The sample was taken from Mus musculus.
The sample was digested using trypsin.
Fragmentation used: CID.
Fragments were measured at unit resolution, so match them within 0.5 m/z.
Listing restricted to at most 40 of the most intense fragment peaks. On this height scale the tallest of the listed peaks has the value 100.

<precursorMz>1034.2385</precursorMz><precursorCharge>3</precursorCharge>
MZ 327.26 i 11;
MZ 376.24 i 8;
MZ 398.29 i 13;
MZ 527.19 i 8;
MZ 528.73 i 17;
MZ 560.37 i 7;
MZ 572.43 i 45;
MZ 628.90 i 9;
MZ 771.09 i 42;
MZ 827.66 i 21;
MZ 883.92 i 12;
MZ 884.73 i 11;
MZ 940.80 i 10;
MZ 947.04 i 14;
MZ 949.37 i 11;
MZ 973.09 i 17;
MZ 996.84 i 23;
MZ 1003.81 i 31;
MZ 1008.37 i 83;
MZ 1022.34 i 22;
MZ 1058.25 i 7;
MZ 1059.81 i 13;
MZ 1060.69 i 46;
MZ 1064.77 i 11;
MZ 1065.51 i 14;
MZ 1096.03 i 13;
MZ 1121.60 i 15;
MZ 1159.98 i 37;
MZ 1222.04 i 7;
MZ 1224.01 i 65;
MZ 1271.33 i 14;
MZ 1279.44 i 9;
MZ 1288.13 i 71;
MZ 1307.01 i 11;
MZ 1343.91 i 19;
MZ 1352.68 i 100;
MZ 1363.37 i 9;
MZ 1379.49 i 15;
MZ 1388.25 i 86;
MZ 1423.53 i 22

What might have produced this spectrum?
[+42.0106]-AAAAAEQQQFYLLLGNLLSPDNVVRK[+229.1629], 0.99

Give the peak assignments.
327.26 [b4], 376.24 [y1], 398.29 [b5], 527.19 [b6], 528.73 [y7++], 572.43 [y8++], 628.90 [y9++], 771.09 [y12++], 827.66 [y13++], 883.92 [y14++], 940.80 [y15++], 949.37 [y23+++], 973.09 [y24+++], 996.84 [y25+++], 1022.34 [y16++], 1058.25 [b10], 1096.03 [y17++], 1159.98 [y18++], 1224.01 [y19++], 1288.13 [y20++], 1352.68 [y21++], 1363.37 [b25++], 1388.25 [y22++], 1423.53 [y23++]

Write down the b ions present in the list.
b4, b5, b6, b10 and b25.

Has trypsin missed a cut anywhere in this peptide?
Total missed: 1 (after R25).

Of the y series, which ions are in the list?
y1, y7, y8, y9, y12, y13, y14, y15, y16, y17, y18, y19, y20, y21, y22, y23, y24 and y25.